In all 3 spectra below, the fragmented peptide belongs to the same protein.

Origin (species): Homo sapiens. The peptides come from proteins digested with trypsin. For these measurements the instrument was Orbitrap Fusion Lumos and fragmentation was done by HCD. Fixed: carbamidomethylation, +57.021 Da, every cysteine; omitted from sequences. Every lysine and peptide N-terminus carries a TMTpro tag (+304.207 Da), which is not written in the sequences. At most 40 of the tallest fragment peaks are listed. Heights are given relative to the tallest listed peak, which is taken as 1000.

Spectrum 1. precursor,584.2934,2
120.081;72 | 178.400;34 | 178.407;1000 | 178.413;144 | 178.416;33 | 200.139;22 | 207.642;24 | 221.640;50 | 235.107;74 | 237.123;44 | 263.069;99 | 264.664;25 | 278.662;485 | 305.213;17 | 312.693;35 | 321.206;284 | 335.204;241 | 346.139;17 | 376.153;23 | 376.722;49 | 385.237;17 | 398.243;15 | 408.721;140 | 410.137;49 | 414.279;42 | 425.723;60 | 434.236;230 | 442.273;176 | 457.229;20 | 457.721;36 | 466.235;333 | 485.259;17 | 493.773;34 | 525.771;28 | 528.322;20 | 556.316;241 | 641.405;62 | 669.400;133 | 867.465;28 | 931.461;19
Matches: {"HNIM[+15.9949]DFA": "98%"}
Fragment assignments: 120.081 imm. F; 237.123 y2; 305.213 tag ion; 376.153 internal IM[+15.9949]D; 408.721 b4++; 410.137 internal M[+15.9949]DF; 414.279 a1; 442.273 b1; 457.229 b5-H2O++; 457.721 b5-NH3++; 466.235 b5++; 528.322 a2; 556.316 b2; 641.405 a3; 669.400 b3; 867.465 b5-CH4SO; 931.461 b5

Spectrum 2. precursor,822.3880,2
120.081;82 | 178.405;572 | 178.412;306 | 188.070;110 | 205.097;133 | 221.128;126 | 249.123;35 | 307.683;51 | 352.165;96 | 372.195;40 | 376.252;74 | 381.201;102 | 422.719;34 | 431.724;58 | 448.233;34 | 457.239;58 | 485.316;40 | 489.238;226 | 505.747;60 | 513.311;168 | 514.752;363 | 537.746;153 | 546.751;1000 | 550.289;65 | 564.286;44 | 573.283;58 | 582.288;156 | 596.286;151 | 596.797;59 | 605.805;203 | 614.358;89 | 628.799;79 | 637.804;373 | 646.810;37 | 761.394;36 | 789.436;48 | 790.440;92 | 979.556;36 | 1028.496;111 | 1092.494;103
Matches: {"AHTM[+15.9949]TDDVTFW": "99%"}
Fragment assignments: 120.081 imm. F; 205.097 y1; 221.128 internal TF-CO; 249.123 internal TF; 352.165 y2; 376.252 b1; 422.719 b5-H2O++; 431.724 b5++; 485.316 a2; 489.238 b6++; 513.311 b2; 537.746 b7-H2O++; 546.751 b7++; 596.286 b8++; 614.358 b3; 637.804 b9-H2O++; 646.810 b9++; 761.394 b4; 1028.496 b7-CH4SO; 1092.494 b7

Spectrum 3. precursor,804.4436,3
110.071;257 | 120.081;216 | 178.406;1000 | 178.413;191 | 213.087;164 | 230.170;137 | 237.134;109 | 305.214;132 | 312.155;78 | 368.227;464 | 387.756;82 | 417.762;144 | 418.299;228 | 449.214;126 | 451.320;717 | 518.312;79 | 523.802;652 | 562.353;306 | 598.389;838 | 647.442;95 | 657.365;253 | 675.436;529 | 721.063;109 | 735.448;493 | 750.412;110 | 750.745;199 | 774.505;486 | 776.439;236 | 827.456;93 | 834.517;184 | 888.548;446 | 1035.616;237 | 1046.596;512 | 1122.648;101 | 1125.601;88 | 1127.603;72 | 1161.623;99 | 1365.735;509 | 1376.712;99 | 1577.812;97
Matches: {"LGSIVNFSQDPDVHFK": "99%"}
Fragment assignments: 110.071 imm. H; 120.081 imm. F; 213.087 internal DP; 237.134 internal VH; 305.214 tag ion; 312.155 internal PDV; 368.227 y3++; 417.762 y4++; 418.299 b1; 449.214 internal PDVH; 451.320 y1; 523.802 y6++; 562.353 b3; 598.389 y2; 647.442 a4; 675.436 b4; 735.448 y3; 774.505 b5; 834.517 y4; 888.548 b6; 1035.616 b7; 1046.596 y6; 1122.648 b8; 1161.623 y7; 1365.735 b10; 1376.712 y9; 1577.812 b12

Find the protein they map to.
Clathrin heavy chain 1 (CLTC, Q00610).